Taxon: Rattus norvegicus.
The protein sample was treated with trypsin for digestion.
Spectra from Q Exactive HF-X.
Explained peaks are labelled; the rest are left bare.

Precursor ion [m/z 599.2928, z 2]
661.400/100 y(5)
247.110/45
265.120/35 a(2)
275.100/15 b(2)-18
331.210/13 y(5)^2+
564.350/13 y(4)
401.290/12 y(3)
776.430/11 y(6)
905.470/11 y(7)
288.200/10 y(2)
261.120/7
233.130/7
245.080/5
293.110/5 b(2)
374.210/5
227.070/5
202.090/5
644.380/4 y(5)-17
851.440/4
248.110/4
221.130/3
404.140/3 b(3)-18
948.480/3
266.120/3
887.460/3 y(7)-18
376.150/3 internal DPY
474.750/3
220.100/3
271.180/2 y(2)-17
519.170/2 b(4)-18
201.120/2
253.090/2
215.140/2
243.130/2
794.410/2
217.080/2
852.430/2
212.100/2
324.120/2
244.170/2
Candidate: EYEDPYLIR
Probability correct: 0.99
Other candidates: n/a
Formula: C55H80N12O18
Mass error: -0.3 ppm
Matched intensity: 67%
Cleavages seen: 6 of 8
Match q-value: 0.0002
Measured neutral mass: 1196.571 Da
Peptide ends: one end was not made by the enzyme